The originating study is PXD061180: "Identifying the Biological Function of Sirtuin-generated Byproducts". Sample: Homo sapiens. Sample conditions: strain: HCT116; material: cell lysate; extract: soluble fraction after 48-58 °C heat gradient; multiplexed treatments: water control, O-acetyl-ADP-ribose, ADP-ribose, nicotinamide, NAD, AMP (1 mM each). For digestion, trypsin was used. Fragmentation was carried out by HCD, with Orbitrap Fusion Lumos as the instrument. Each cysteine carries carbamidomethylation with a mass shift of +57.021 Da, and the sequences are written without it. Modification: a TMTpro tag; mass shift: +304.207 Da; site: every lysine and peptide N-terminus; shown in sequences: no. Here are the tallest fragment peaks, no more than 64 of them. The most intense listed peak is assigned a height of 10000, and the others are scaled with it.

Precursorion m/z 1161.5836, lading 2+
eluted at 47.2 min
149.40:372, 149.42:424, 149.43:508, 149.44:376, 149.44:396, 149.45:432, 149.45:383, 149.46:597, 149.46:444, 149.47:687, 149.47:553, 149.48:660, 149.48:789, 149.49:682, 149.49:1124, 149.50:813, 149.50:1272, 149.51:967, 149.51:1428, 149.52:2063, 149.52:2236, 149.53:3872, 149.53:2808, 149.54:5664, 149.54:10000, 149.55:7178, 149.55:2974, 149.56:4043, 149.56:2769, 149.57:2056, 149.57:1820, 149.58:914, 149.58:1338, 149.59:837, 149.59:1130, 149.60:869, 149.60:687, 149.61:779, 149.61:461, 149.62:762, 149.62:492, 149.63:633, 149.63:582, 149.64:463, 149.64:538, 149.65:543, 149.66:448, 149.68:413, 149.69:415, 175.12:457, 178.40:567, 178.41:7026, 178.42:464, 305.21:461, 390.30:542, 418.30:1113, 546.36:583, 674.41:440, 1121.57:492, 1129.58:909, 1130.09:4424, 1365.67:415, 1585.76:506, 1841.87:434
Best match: LQQGYNAM[Oxidation]GFSQGGQFLR
Probability correct: 60%
Close rivals: none in contention
Peak identities: 175.12 y1 +R, 418.30 b1 +L, 546.36 b2 +Q, 674.41 b3 +Q, 390.30 a1, 1129.58 precursor-CH4SO++, 305.21 tag ion